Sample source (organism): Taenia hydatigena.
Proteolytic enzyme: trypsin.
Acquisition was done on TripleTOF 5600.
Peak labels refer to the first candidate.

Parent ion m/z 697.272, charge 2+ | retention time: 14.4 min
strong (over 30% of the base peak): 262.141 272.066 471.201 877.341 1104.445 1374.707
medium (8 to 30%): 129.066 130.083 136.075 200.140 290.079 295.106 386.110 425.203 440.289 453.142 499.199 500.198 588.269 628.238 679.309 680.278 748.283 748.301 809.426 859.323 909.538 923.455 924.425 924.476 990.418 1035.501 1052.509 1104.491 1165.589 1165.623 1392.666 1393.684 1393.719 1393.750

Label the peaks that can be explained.
y6 = 877.341, y2 = 262.141, y8 = 1104.445, b2-H2O = 272.066, b3-H2O = 386.110, b2 = 290.079, y5 = 748.301, y3 = 425.203, y7 = 990.418, y4 = 588.269, y6-H2O = 859.323, immonium Y = 136.075, b4-H2O = 499.199, b5-H2O = 628.238, internal EC(cam)Y = 453.142

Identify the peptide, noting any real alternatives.
EC(cam)NIEC(cam)YYDK, probability 0.99